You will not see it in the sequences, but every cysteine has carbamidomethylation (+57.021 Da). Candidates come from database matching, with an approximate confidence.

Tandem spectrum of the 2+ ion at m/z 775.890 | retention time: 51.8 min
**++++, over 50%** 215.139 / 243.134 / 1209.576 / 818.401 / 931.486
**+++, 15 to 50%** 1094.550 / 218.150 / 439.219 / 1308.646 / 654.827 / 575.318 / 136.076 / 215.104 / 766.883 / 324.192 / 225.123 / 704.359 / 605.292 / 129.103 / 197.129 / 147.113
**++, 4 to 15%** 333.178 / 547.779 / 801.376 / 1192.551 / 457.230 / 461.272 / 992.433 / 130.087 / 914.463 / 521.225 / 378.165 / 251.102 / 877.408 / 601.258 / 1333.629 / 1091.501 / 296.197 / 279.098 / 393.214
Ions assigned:
129.103 → y1-H2O
130.087 → y1-NH3
136.076 → immonium Y
147.113 → y1
215.104 → internal VD
215.139 → a2
218.150 → y2
225.123 → b2-H2O
243.134 → b2
251.102 → internal DY-CO
279.098 → internal DY
324.192 → b3-H2O
333.178 → y3
378.165 → internal VDY
439.219 → b4-H2O
457.230 → b4
461.272 → y4
547.779 → y9^2+
575.318 → y5
605.292 → y10^2+
654.827 → y11^2+
704.359 → y6
766.883 → p-H2O^2+
801.376 → y7-NH3
818.401 → y7
914.463 → y8-NH3
931.486 → y8
1094.550 → y9
1192.551 → y10-NH3
1209.576 → y10
1308.646 → y11
1333.629 → b11
Assignment: ELVDYLNENKDAK
Confidence: secure
Other candidates: none
Calculated monoisotopic mass: 1549.7624 Da
Matched intensity: 92%
Backbone bonds with an ion: 11 of 12
Protein's organism: Segatella baroniae
Observed mass: 1549.765 Da
Residues whose order the peaks leave open: E1-L2

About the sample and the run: Material from Segatella baroniae B14 was analysed. Sample conditions: strain: B14; material: cells; medium: M2-B. Digestion: trypsin. Which instrument and fragmentation? Q Exactive HF and HCD.